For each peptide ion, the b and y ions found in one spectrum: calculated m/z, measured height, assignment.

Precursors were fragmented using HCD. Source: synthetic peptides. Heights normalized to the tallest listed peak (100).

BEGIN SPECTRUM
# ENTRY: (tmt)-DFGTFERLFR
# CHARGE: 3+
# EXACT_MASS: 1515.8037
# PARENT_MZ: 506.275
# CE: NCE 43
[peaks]
175.119   87 "y1"; 296.190   19 "y4++"
322.187   29 "y2"; 345.197   100 "b1"
360.711   3 "y5++"; 434.245   4 "y6++"
435.271   42 "y3"; 484.769   2 "y7++"
492.266   53 "b2"; 513.280   7 "y8++"
541.777   14 "b7++"; 549.287   81 "b3"
586.814   35 "y9++"; 591.373   2 "y4"
598.319   1 "b8++"; 650.335   41 "b4"
671.853   2 "b9++"; 797.403   8 "b5"
867.484   1 "y6"; 926.446   7 "b6"
1025.553   2 "y8"
END SPECTRUM

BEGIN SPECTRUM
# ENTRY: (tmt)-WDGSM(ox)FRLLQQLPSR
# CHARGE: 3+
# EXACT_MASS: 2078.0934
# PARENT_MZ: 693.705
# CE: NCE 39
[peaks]
175.119   100 "y1"; 262.151   11 "y2"
359.204   67 "y3"; 416.250   28 "b1"
472.288   28 "y4"; 531.276   100 "b2"
555.841   6 "y9++"; 588.298   11 "b3"
600.346   28 "y5"; 629.375   28 "y10++"
675.330   28 "b4"; 676.355   17 "b9++"
728.405   33 "y6"; 740.384   11 "b10++"
774.919   6 "y13++"; 804.414   11 "b11++"
822.365   11 "b5"; 841.489   28 "y7"
954.573   22 "y8"
END SPECTRUM

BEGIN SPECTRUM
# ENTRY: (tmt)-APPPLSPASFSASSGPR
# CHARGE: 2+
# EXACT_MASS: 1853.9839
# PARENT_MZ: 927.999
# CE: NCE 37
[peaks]
175.119   8 "y1"; 272.172   9 "y2"
301.207   99 "b1"; 329.193   11 "y3"
398.260   23 "b2"; 416.225   9 "y4"
495.313   1 "b3"; 503.257   11 "y5"
532.262   6 "y11++"; 574.294   11 "y6"
575.778   2 "y12++"; 661.326   17 "y7"
680.846   3 "y14++"; 705.450   3 "b5"
729.373   26 "y15++"; 777.899   4 "y16++"
792.482   5 "b6"; 808.395   18 "y8"
895.427   26 "y9"; 966.464   19 "y10"
1063.517   100 "y11"; 1150.549   55 "y12"
1263.633   26 "y13"; 1360.686   69 "y14"
1439.773   5 "b13"; 1457.738   31 "y15"
1554.791   36 "y16"; 1680.879   2 "b16"
END SPECTRUM

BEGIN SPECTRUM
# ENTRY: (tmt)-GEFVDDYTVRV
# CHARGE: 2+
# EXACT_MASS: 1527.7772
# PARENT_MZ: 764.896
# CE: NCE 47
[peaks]
274.187   34 "y2"; 287.192   39 "b1"
373.256   11 "y3"; 416.234   100 "b2"
474.303   5 "y4"; 563.303   86 "b3"
637.367   40 "y5"; 662.371   23 "b4"
752.394   16 "y6"; 777.398   37 "b5"
867.421   5 "y7"; 892.425   85 "b6"
966.489   1 "y8"; 1055.488   6 "b7"
1113.557   2 "y9"; 1156.536   1 "b8"
END SPECTRUM

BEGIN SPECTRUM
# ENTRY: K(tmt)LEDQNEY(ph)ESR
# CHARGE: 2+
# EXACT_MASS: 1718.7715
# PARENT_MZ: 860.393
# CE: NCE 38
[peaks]
175.119   48 "y1"; 262.151   66 "y2"
471.349   35 "b2"; 600.392   31 "b3"
634.223   30 "y4"; 715.419   100 "b4"
843.477   13 "b5"; 877.309   12 "y6"
957.520   14 "b6"; 1005.367   13 "y7"
1086.563   26 "b7"; 1545.667   19 "b10"
END SPECTRUM

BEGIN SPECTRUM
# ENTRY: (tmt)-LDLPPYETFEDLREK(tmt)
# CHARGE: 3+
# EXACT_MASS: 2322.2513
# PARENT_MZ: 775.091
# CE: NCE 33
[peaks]
331.213   1 "y3++"; 343.254   13 "b1"
376.276   13 "y1"; 387.755   100 "y4++"
445.269   12 "y5++"; 458.281   90 "b2"
505.318   11 "y2"; 571.365   53 "b3"
633.848   16 "y8++"; 668.418   7 "b4"
698.370   1 "y9++"; 774.503   13 "y4"
779.901   1 "y10++"; 828.428   22 "y11++"
876.954   90 "y12++"; 889.530   2 "y5"
909.977   1 "b13++"; 928.534   5 "b6"
933.496   30 "y13++"; 974.499   2 "b14++"
991.009   10 "y14++"; 1018.573   3 "y6"
1057.577   8 "b7"; 1158.624   3 "b8"
1165.641   3 "y7"; 1266.689   4 "y8"
1395.732   3 "y9"; 1549.762   8 "b11"
1655.848   6 "y11"; 1752.901   4 "y12"
END SPECTRUM

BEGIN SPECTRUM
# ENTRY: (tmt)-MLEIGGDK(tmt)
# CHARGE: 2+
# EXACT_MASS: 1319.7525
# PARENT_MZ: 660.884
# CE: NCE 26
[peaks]
361.211   53 "b1"; 376.276   100 "y1"
474.295   30 "b2"; 491.303   6 "y2"
548.324   11 "y3"; 603.337   67 "b3"
605.346   66 "y4"; 716.421   39 "b4"
718.430   51 "y5"; 773.443   13 "b5"
830.464   5 "b6"; 847.472   30 "y6"
945.491   74 "b7"; 960.556   42 "y7"
END SPECTRUM

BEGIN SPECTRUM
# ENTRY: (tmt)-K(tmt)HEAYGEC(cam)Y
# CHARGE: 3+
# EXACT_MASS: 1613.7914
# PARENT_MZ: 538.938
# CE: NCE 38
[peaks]
182.081   81 "y1"; 294.218   6 "b1++"
342.112   39 "y2"; 362.747   29 "b2++"
427.268   100 "b3++"; 462.787   99 "b4++"
544.319   47 "b5++"; 572.829   78 "b6++"
587.428   6 "b1"; 637.351   81 "b7++"
717.366   6 "b8++"; 724.487   1 "b2"
853.530   2 "b3"; 924.567   1 "b4"
END SPECTRUM

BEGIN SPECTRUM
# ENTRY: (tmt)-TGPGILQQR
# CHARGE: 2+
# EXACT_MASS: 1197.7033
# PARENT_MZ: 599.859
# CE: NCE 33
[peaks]
175.119   97 "y1"; 303.178   11 "y2"
331.218   81 "b1"; 388.239   49 "b2"
406.243   3 "y7++"; 431.236   10 "y3"
485.292   2 "b3"; 542.314   24 "b4"
544.320   20 "y4"; 655.398   100 "b5"
657.404   6 "y5"; 714.426   5 "y6"
768.482   65 "b6"; 811.478   35 "y7"
868.500   62 "y8"; 896.540   34 "b7"
1024.599   22 "b8"
END SPECTRUM

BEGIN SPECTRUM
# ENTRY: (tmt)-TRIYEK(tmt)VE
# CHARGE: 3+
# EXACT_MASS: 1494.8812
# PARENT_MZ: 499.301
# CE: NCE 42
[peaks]
148.060   51 "y1"; 244.163   100 "b2++"
247.129   33 "y2"; 300.705   8 "b3++"
331.218   31 "b1"; 382.237   18 "b4++"
446.758   80 "b5++"; 487.319   69 "b2"
600.403   4 "b3"; 604.387   82 "y3"
733.429   49 "y4"; 763.466   14 "b4"
892.509   69 "b5"; 896.493   35 "y5"
1009.577   22 "y6"
END SPECTRUM